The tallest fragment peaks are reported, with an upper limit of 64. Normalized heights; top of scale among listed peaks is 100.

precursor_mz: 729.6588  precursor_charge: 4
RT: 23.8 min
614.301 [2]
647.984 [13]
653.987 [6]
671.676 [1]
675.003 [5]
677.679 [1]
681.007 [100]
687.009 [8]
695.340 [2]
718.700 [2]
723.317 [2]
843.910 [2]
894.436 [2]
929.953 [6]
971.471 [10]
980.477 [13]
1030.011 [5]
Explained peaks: -
Peptide: ALPKKAKVVVVDGDTDGKSKTGAKEVQF
Match probability: 60%
Not ruled out: none in contention

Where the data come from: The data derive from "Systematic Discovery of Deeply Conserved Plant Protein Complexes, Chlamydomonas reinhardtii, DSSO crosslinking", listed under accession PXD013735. Source species: Chlamydomonas reinhardtii. Cleaved with chymotrypsin. Instrument used: Orbitrap Fusion Lumos. Fragmentation used: CID.